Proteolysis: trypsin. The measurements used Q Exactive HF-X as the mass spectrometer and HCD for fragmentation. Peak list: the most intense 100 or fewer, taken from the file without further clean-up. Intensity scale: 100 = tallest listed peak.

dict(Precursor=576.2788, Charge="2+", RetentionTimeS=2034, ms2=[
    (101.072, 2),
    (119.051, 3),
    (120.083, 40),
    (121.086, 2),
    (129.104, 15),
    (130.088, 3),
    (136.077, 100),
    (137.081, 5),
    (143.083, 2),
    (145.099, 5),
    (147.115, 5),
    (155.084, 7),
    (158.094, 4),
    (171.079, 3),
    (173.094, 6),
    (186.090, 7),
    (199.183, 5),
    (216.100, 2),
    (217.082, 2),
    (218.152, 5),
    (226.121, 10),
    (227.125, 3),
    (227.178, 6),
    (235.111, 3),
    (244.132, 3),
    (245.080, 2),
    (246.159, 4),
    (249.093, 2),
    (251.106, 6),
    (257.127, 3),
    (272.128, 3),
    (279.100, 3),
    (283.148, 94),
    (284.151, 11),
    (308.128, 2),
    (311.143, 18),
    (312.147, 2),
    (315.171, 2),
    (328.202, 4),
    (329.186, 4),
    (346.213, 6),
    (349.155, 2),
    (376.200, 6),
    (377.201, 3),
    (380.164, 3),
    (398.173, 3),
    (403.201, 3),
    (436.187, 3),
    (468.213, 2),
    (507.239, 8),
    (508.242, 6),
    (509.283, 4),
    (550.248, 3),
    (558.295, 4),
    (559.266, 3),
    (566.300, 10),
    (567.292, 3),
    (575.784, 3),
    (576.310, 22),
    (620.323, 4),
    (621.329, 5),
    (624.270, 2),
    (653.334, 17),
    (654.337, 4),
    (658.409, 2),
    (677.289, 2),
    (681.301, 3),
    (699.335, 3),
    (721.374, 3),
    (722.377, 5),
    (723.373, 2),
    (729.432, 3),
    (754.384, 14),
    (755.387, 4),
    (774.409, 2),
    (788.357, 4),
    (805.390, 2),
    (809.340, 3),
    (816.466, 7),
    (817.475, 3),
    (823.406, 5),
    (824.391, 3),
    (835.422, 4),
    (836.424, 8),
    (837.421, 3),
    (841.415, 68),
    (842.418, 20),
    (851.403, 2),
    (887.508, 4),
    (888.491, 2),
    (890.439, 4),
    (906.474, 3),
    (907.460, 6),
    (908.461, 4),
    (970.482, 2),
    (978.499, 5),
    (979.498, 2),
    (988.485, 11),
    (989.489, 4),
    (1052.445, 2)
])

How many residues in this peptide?
Its length is 10 residues.

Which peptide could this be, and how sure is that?
1. YFSTSGYQAK [0.99]

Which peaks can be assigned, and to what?
101.072 [Imm-Q], 120.083 [Imm-F], 121.086 [Imm-F iso1], 129.104 [y1-H2O], 130.088 [y1-NH3], 136.077 [Imm-Y], 137.081 [Imm-Y iso1], 147.115 [y1], 218.152 [y2], 235.111 [FS internal], 283.148 [a2], 284.151 [a2 iso1], 308.128 [SGY internal], 311.143 [b2], 312.147 [b2 iso1], 328.202 [y3-H2O], 329.186 [y3-NH3], 346.213 [y3], 349.155 [GYQ internal], 380.164 [b3-H2O], 398.173 [b3], 436.187 [SGYQ internal], 509.283 [y4], 566.300 [y5], 653.334 [y6], 654.337 [y6 iso1], 754.384 [y7], 755.387 [y7 iso1], 823.406 [y8-H2O], 824.391 [y8-NH3], 841.415 [y8], 842.418 [y8 iso1], 970.482 [y9-H2O], 988.485 [y9], 989.489 [y9 iso1]
Further peaks fit a co-eluting peptide: ATAANTLMGSGR, 2+, precursor 575.30. Ions: 173.094 [b2], 244.132 [b3], 315.171 [b4], 376.200 [y4], 507.239 [y5], 620.323 [y6], 721.374 [y7], 835.422 [y8]